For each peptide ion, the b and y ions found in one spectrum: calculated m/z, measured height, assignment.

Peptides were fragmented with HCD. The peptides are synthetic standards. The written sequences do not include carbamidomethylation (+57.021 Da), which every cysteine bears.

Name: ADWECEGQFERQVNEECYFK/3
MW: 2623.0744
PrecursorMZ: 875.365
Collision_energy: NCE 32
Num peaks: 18
147.113 22 y1+
187.071 8 b2+
294.181 42 y2+
373.151 23 b3+
457.245 15 y3+
502.193 14 b4+
617.275 26 y4+
686.819 12 y10++
746.318 17 y5+
751.341 9 y11++
824.875 23 y12++
917.415 50 y14++
981.936 36 y15++
989.403 20 y7+
1061.952 100 y16++
1088.472 10 y8+
1126.473 49 y17++
1219.512 11 y18++

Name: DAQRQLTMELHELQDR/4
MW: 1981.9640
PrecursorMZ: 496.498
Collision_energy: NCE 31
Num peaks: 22
175.119 37 y1+
187.071 31 b2+
236.119 4 b4++
300.148 7 b5++
399.199 72 y6++
407.214 4 b7++
418.204 20 y3+
455.741 47 y7++
471.231 17 b4+
520.262 33 y8++
531.289 53 y4+
556.954 21 y13+++
585.782 81 y9++
599.290 54 b5+
599.641 100 y14+++
623.320 18 y15+++
636.306 78 y10++
660.331 81 y5+
712.374 14 b6+
797.390 62 y6+
910.474 14 y7+
1039.517 15 y8+

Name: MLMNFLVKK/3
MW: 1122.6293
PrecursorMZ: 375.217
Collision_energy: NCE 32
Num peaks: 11
147.113 68 y1+
245.132 49 b2+
275.208 100 y2+
374.276 70 y3+
374.739 5 y6++
440.260 11 y7++
487.360 41 y4+
490.215 6 b4+
634.429 39 y5+
748.472 64 y6+
879.512 26 y7+